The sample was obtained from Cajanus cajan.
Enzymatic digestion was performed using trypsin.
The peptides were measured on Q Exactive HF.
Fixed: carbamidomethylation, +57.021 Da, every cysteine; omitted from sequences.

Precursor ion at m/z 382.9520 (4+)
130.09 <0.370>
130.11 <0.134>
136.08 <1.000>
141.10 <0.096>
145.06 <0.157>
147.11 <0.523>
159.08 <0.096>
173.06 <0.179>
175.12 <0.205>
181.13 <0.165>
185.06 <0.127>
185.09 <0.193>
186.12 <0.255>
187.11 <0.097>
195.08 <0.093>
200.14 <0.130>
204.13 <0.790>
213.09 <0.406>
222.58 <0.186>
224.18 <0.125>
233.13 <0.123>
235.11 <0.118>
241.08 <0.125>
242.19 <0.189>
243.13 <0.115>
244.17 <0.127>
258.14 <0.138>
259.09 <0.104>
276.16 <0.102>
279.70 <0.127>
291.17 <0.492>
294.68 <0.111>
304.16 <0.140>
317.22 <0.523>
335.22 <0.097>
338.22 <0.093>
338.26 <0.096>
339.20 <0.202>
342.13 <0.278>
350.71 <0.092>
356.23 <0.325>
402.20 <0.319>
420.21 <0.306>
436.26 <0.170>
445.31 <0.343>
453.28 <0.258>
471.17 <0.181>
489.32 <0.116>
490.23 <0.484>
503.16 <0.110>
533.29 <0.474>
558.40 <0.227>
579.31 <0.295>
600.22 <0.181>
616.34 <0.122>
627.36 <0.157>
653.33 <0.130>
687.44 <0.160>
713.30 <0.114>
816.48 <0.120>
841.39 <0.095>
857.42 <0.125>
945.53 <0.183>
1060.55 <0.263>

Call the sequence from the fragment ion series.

With a charge of 4+, the precursor at m/z 382.9520 amounts to 1527.779 Da as a neutral molecule.

y series, read from the C-terminus, beginning at water plus a proton (19.018):
y1 147.11: +128.09 = K
y2 204.13: +57.02 = G
y3 317.22: +113.09 = L/I
y4 445.31: +128.09 = K
y5 558.40: +113.09 = L/I
y6 687.44: +129.04 = E
y7 816.48: +129.04 = E
y8 945.53: +129.05 = E
y9 1060.55: +115.02 = D
From the final y ion to the full peptide (MH+): 468.24 = an unassigned stretch

Result: {468.24}DEEELKLGK, incomplete where a mass is shown. Read L as L or I.

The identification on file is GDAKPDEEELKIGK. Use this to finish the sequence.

468.24 = GDAKP (calculated 468.233)
Total: 1527.778 Da calculated, 1527.779 Da from the precursor.

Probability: 99%
Peak labels: y(1)-NH3 130.09 | a(2) 145.06 | y(1) 147.11 | b(2) 173.06 | y(2)-H2O 186.12 | y(2)-NH3 187.11 | y(2) 204.13 | y(5)²⁺ 279.70 | y(3) 317.22 | y(6)-H2O²⁺ 335.22 | int PDE 342.13 | y(4) 445.31 | int PDEE 471.17 | int DEEE 503.16 | y(5) 558.40 | y(10)²⁺ 579.31 | int PDEEE 600.22 | y(6) 687.44 | int PDEEEL 713.30 | y(7) 816.48 | y(8) 945.53 | y(9) 1060.55
Probably co-isolated: KLNPYLESGK (3+, m/z 383.55): b(2) 242.19 | y(3) 291.17 | b(3) 356.23 | y(4) 420.21 | b(4) 453.28 | y(5) 533.29